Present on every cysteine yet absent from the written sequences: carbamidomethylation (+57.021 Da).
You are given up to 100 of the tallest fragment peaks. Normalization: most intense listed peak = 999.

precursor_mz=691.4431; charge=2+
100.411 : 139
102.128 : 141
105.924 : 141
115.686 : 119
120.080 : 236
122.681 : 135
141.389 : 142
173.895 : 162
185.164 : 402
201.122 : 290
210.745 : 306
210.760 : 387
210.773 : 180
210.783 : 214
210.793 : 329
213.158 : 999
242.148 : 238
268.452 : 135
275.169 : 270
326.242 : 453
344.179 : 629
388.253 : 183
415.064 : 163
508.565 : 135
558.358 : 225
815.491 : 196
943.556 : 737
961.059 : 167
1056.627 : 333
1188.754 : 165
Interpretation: VLILGAGLSGIIAGK - very high
PTMs: none
Calculated monoisotopic mass: 1380.8704 Da
Annotated peaks:
213.158,b2
943.556,y11
326.242,b3
185.164,a2
1056.627,y12
201.122,int. LS
275.169,y3
242.148,int. LGA
558.358,y6
815.491,y9
388.253,y4

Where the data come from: Sampled organism(s): Actinia fragacea. Sample conditions: extract: SDT buffer protein extract, trypsin digest. Peptides were generated by digestion with trypsin. Mass spectrometer: Q Exactive HF.